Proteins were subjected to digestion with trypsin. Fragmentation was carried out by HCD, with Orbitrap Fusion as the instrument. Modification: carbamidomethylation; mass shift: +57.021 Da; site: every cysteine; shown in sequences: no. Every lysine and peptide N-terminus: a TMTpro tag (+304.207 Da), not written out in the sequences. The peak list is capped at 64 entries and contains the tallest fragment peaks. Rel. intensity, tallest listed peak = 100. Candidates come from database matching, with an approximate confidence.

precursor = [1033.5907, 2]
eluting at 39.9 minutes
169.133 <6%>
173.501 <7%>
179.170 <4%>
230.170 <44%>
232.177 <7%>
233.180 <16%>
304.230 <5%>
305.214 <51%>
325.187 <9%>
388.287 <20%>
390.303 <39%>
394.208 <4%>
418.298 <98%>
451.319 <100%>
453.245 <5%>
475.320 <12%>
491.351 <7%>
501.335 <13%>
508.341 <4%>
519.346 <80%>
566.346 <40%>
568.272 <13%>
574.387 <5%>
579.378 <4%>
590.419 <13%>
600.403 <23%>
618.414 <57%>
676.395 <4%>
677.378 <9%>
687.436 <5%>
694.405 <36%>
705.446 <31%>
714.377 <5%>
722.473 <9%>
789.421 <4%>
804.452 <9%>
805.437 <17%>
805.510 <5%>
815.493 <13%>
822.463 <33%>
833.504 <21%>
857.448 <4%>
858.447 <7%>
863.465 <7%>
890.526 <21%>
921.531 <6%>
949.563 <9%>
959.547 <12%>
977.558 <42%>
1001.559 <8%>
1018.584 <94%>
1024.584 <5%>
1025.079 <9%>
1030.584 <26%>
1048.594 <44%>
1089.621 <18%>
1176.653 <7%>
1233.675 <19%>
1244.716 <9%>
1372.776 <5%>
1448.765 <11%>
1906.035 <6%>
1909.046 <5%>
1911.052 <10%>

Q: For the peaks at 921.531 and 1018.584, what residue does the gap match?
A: Here the gap is 97.053, a match for proline (P) with its residue mass of 97.053.

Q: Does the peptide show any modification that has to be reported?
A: No reportable modification.

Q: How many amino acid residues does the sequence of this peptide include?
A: Its length is 14 residues.

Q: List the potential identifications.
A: LTVSQGSAPVQQDK [0.99]

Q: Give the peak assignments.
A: {"451.319": "y1 +K", "566.346": "y2 +D", "694.405": "y3 +Q", "822.463": "y4 +Q", "921.531": "y5 +V", "1018.584": "y6 +P", "1089.621": "y7 +A", "1176.653": "y8 +S", "1233.675": "y9 +G", "1448.765": "y11 +SQ", "418.298": "b1 +L", "519.346": "b2 +T", "618.414": "b3 +V", "705.446": "b4 +S", "833.504": "b5 +Q", "890.526": "b6 +G", "977.558": "b7 +S", "1048.594": "b8 +A", "1244.716": "b10 +PV", "1372.776": "b11 +Q", "676.395": "y3-H2O", "677.378": "y3-NH3", "804.452": "y4-H2O", "805.437": "y4-NH3", "1001.559": "y6-NH3", "501.335": "b2-H2O", "600.403": "b3-H2O", "687.436": "b4-H2O", "815.493": "b5-H2O", "959.547": "b7-H2O", "1030.584": "b8-H2O", "390.303": "a1", "491.351": "a2", "590.419": "a3", "805.510": "a5", "949.563": "a7", "1024.584": "precursor-H2O++", "1025.079": "precursor-NH3++", "325.187": "int. PVQ", "453.245": "int. PVQQ", "568.272": "int. PVQQD", "305.214": "cleaved tag"}